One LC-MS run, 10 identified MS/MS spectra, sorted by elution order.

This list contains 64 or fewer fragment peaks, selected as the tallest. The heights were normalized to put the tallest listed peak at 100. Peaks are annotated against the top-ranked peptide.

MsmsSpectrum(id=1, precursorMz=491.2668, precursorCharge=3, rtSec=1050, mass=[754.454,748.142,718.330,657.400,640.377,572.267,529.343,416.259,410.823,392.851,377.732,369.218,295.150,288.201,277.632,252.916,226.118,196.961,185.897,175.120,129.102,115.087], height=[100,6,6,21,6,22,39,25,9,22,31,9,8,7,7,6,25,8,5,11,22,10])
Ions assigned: 175.120 [y1]; 226.118 [int(QP)]; 288.201 [y2]; 369.218 [y6-17(2+)]; 377.732 [y6(2+)]; 416.259 [y3]; 529.343 [y4]; 572.267 [b6-18]; 640.377 [y5-17]; 657.400 [y5]; 718.330 [b7]; 754.454 [y6]
Top hit: TKDSGTQPQLQIR
Certainty: 98%
Theoretical neutral mass: 1470.7791 Da
Error: -0.3 ppm
Cleavages seen: 6 of 12

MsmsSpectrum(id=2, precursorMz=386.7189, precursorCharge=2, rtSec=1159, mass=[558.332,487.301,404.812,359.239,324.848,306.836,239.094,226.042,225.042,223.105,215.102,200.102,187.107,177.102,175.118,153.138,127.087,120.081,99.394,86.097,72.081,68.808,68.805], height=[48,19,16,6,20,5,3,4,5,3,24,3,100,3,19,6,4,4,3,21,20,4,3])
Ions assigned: 72.081 [imm V]; 86.097 [imm L/I]; 175.118 [y1]; 187.107 [a2]; 200.102 [int(AQ)]; 215.102 [b2]; 359.239 [y3]; 487.301 [y4]; 558.332 [y5]
Top hit: DVAQALR
Certainty: 95%
Theoretical neutral mass: 771.4239 Da
Error: -0.8 ppm
Cleavages seen: 4 of 6

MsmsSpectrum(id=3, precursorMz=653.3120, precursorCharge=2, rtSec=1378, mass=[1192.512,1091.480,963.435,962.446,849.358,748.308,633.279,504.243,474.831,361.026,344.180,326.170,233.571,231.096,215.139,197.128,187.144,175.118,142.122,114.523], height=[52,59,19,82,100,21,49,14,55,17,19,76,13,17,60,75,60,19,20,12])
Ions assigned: 175.118 [y1]; 187.144 [a2]; 197.128 [b2-18]; 215.139 [b2]; 231.096 [int(TE)]; 326.170 [b3-18]; 344.180 [b3]; 504.243 [y4]; 633.279 [y5]; 748.308 [y6]; 849.358 [y7]; 962.446 [y8]; 1091.480 [y9]; 1192.512 [y10]
Top hit: ITELTDEEAER
Certainty: 99%
Theoretical neutral mass: 1304.6096 Da
Error: -0.1 ppm
Cleavages seen: 8 of 10

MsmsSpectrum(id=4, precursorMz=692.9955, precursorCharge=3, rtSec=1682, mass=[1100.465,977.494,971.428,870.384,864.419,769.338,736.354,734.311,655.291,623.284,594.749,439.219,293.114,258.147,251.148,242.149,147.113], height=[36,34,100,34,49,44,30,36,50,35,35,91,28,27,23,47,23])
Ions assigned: 147.113 [y1]; 242.149 [b2]; 251.148 [int(IH)]; 258.147 [y2-18]; 293.114 [int(EY)]; 439.219 [y3]; 655.291 [y5]; 736.354 [b6]; 769.338 [y6]; 864.419 [b7]; 870.384 [y7]; 971.428 [y8]; 977.494 [b8]; 1100.465 [y9]
Top hit: IQEIHDQLETTNSEYEK
Certainty: 99%
Theoretical neutral mass: 2075.9647 Da
Error: -0.0 ppm
Cleavages seen: 10 of 16
Protein's organism: Xenopus laevis

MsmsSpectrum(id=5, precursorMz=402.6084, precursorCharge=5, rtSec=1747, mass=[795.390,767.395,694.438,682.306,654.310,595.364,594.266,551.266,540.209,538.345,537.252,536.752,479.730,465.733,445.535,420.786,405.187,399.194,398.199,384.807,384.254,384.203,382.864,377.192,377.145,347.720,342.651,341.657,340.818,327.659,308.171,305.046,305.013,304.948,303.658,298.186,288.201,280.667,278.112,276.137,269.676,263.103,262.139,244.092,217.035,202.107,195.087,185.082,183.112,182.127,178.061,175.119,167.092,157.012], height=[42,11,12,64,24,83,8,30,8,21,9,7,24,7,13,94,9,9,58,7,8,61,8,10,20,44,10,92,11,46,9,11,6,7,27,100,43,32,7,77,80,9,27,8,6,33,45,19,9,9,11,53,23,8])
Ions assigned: 167.092 [int(GH-28)]; 175.119 [y1]; 195.087 [int(GH)]; 244.092 [int(DQ)]; 269.676 [y4(2+)]; 276.137 [b4(2+)]; 278.112 [int(YN)]; 288.201 [y2]; 298.186 [y5(2+)]; 308.171 [int(GHL)]; 341.657 [b5(2+)]; 347.720 [y6(2+)]; 398.199 [b6(2+)]; 479.730 [b7(2+)]; 536.752 [b8(2+)]; 537.252 [b8(2+) iso1]; 538.345 [y4]; 551.266 [b4]; 594.266 [b9(2+)]; 595.364 [y5]; 654.310 [a5]; 682.306 [b5]; 694.438 [y6]; 767.395 [a6]; 795.390 [b6]
Top hit: HREQMIYNDQVGHLLR
Certainty: 99%
Theoretical neutral mass: 2008.0061 Da
Error: -0.2 ppm
Cleavages seen: 11 of 15
Protein's organism: Xenopus laevis

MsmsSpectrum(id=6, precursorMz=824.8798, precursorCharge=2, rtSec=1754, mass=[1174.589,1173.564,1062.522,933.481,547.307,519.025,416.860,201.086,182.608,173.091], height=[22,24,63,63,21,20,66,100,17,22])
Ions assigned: 173.091 [a2]; 201.086 [b2]; 547.307 [y5]; 933.481 [y9]; 1062.522 [y10]; 1173.564 [y11-17]
Top hit: AEEEQEGSLEESIAK
Certainty: 90%
Theoretical neutral mass: 1647.7475 Da
Error: -1.5 ppm
Cleavages seen: 4 of 14

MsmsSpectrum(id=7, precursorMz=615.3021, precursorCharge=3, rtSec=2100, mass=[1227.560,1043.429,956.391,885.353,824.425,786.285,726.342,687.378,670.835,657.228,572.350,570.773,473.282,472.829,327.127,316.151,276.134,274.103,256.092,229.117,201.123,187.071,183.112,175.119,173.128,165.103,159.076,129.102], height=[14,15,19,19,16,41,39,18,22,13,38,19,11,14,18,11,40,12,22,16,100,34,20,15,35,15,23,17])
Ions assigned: 175.119 [y1]; 201.123 [a2]; 229.117 [b2]; 276.134 [int(FQ)]; 473.282 [y4]; 570.773 [y10(2+)]; 572.350 [y5]; 670.835 [y12(2+)]; 687.378 [y6]; 726.342 [y13-17(2+)]; 824.425 [y7]; 1227.560 [y11]
Top hit: EVFQISSNDHDVAINR
Certainty: 99%
Theoretical neutral mass: 1842.8860 Da
Error: -0.8 ppm
Cleavages seen: 9 of 15
Protein's organism: Xenopus laevis

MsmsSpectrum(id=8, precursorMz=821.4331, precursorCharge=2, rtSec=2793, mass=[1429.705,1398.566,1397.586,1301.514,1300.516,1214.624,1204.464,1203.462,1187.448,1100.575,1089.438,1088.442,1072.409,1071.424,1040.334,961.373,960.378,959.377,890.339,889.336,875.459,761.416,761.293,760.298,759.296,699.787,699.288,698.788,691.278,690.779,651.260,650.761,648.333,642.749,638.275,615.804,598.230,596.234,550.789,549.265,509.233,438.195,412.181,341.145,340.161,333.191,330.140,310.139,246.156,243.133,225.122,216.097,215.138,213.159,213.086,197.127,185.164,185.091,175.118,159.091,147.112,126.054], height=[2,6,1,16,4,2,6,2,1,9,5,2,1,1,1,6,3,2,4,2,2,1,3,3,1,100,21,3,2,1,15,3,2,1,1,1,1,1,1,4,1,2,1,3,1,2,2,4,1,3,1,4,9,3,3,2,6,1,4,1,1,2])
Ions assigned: 147.112 [y1]; 159.091 [imm W]; 185.164 [a2]; 213.159 [b2]; 333.191 [y2]; 549.265 [y4]; 550.789 [y9(2+)]; 648.333 [y5]; 761.416 [y6]; 875.459 [y7]; 1100.575 [y9]; 1429.705 [y12]
Top hit: LVSQNPQNLVSEWK
Certainty: 90%
Theoretical neutral mass: 1640.8522 Da
Error: -0.3 ppm
Cleavages seen: 8 of 13
Protein's organism: Xenopus laevis

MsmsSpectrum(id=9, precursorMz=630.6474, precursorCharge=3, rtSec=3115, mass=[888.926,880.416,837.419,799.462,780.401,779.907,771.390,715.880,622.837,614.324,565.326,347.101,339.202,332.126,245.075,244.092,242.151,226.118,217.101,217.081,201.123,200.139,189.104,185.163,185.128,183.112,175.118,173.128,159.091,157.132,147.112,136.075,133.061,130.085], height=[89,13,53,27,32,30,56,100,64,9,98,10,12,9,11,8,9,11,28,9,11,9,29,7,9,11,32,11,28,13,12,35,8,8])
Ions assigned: 157.132 [int(AL-28)]; 159.091 [imm W]; 175.118 [y1]; 185.128 [int(AL)]; 189.104 [a2]; 217.101 [b2]; 242.151 [int(LGA)]; 244.092 [int(DQ)]; 332.126 [b3]; 347.101 [int(CDQ)]; 565.326 [y10(2+)]; 614.324 [y11-17(2+)]; 622.837 [y11(2+)]; 715.880 [y12(2+)]; 771.390 [y13-17(2+)]; 779.907 [y13(2+)]; 837.419 [y14(2+)]; 880.416 [y15-17(2+)]; 888.926 [y15(2+)]
Top hit: ICDQWDNLGALTQTRR
Certainty: 90%
Theoretical neutral mass: 1888.9214 Da
Error: -0.5 ppm
Cleavages seen: 7 of 15

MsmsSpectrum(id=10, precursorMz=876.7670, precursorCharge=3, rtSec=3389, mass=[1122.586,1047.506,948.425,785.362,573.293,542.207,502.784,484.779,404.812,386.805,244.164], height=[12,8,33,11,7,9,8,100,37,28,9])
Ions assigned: 244.164 [y2]; 542.207 [int(PDEAE)]; 573.293 [y5]; 785.362 [y7]; 948.425 [y8]; 1047.506 [y9]; 1122.586 [b10]
Top hit: LGKDPTTYFVVGTAMVYPDEAEPK
Certainty: 90%
Theoretical neutral mass: 2627.2829 Da
Error: -1.4 ppm
Cleavages seen: 6 of 23
Protein's organism: Xenopus laevis

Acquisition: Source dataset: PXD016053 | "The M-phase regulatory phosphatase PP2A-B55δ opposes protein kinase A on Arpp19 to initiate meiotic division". The sample under study is from Xenopus laevis. For digestion, trypsin was used. For these measurements the instrument was Q Exactive Plus.